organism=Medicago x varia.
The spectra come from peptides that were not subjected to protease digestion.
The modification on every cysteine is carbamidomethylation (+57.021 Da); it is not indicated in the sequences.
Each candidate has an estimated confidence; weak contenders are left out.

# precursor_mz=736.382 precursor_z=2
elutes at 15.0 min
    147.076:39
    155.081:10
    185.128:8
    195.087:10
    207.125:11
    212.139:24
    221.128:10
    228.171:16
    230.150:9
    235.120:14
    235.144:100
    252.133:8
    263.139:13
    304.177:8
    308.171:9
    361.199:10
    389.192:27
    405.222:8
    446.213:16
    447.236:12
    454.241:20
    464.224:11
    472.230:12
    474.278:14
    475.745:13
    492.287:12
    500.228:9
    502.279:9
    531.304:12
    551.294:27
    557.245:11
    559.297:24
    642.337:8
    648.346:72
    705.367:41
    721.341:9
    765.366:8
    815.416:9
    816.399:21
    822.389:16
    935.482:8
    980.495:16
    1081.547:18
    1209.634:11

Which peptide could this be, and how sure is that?
YVKTFQGPPHGIQ
Reliability: 0.90

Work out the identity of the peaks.
235.144 -> a2, 648.346 -> y6, 705.367 -> y7, 147.076 -> y1, 551.294 -> y5, 389.192 -> int GPPH, 212.139 -> int KT-H2O, 816.399 -> y8-NH3, 454.241 -> y4, 1081.547 -> y10, 980.495 -> y9, 228.171 -> int VK, 235.120 -> int PH, 263.139 -> b2, 492.287 -> b4, 207.125 -> int PH-CO, 1209.634 -> y11, 155.081 -> int GP, 195.087 -> int HG, 502.279 -> int PPHGI, 308.171 -> int HGI, 230.150 -> int KT, 405.222 -> int PHGI, 252.133 -> int GPP

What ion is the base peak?
The annotation at m/z 235.144 is a2, which stands for the first 2 residues (YV), charge 1+, minus CO.

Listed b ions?
b2 and b4.